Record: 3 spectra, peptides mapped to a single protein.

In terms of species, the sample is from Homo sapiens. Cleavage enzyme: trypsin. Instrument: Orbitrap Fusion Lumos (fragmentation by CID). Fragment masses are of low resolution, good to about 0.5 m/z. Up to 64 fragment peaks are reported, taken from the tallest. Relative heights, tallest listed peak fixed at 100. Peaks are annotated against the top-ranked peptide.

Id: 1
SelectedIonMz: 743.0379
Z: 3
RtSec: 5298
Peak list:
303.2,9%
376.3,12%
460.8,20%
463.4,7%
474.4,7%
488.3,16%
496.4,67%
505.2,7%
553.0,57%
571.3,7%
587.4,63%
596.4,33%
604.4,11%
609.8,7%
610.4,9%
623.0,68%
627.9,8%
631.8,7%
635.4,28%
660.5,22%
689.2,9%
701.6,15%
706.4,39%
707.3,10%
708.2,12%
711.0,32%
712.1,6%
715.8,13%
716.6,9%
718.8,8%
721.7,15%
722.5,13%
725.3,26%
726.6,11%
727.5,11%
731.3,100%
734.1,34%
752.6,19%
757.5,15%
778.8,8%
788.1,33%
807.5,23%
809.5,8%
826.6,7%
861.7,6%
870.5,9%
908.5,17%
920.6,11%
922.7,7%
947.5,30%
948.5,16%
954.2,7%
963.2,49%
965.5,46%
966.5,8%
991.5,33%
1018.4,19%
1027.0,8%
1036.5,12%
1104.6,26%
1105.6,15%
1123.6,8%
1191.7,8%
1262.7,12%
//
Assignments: {"303.2": "y2", "474.4": "y9-18(2+)", "488.3": "y4", "496.4": "b7(2+)", "553.0": "b8(2+)", "571.3": "b3", "587.4": "b9-18(2+)", "596.4": "b9(2+)", "609.8": "y12-18(2+)", "623.0": "b10-18(2+)", "631.8": "b10(2+)", "635.4": "y5", "660.5": "b11(2+)", "689.2": "y6-17", "706.4": "y6", "707.3": "y6 13C", "711.0": "b12(2+)", "752.6": "b13-18(2+)", "757.5": "b5", "788.1": "b14-18(2+)", "807.5": "y7", "861.7": "b15-18(2+)", "870.5": "b15(2+)", "908.5": "y8", "920.6": "b6", "954.2": "b17-18(2+)", "963.2": "b17(2+)", "965.5": "y9", "966.5": "y9 13C", "991.5": "b7", "1027.0": "b18(2+)", "1036.5": "y10", "1104.6": "b8", "1105.6": "b8 13C", "1123.6": "y11", "1191.7": "b9", "1262.7": "b10"}
Best candidate: (+229.16)-NNIADYALSAGTTAM(+15.99)NAQR
ID confidence: almost certain

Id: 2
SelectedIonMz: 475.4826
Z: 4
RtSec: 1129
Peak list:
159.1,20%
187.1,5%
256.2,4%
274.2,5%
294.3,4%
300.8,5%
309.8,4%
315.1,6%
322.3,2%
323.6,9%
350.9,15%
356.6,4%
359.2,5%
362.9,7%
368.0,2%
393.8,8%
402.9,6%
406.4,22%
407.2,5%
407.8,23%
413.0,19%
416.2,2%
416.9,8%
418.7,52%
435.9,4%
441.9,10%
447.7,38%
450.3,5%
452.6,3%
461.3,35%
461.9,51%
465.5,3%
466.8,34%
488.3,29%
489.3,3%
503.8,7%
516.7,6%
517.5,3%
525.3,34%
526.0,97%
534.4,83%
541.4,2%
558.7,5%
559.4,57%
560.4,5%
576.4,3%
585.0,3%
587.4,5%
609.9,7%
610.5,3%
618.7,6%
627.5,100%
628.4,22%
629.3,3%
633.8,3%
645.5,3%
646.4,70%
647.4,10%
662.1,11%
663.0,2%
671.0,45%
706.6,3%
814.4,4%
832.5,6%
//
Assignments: {"159.1": "imm(W)", "322.3": "y2", "359.2": "b1", "406.4": "y6(2+)", "418.7": "y9(3+)", "447.7": "y10(3+)", "450.3": "y3", "488.3": "b2", "489.3": "b2 13C", "534.4": "y8(2+)", "541.4": "b3-18", "559.4": "b3", "560.4": "b3 13C", "587.4": "y4", "627.5": "y9(2+)", "646.4": "b4", "647.4": "b4 13C", "662.1": "y10-18(2+)", "671.0": "y10(2+)", "814.4": "b5-18", "832.5": "b5"}
Best candidate: (+229.16)-EEASWQQSHHQFR
ID confidence: almost certain

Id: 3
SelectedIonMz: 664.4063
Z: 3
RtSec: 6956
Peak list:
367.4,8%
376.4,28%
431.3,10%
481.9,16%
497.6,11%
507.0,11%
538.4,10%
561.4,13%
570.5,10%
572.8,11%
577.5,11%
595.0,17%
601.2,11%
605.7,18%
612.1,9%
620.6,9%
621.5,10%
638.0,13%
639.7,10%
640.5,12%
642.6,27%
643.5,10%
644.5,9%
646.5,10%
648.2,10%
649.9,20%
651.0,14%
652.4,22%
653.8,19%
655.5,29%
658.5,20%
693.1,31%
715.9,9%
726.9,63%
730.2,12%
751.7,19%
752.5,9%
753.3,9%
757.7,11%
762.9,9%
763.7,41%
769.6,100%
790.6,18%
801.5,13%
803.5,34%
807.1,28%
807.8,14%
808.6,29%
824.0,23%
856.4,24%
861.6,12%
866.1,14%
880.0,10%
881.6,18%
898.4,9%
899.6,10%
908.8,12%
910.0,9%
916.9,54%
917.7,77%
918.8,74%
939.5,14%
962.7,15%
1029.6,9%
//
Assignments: {"376.4": "y1", "538.4": "y6(2+)", "561.4": "b3", "595.0": "y7(2+)", "790.6": "y3", "803.5": "b5", "808.6": "b11(2+)", "861.6": "y4", "962.7": "y5", "1029.6": "b7"}
Best candidate: (+229.16)-DSEIELLTAGK(+229.16)K(+229.16)
ID confidence: almost certain

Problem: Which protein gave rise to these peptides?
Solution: Midasin (MDN1, Q9NU22).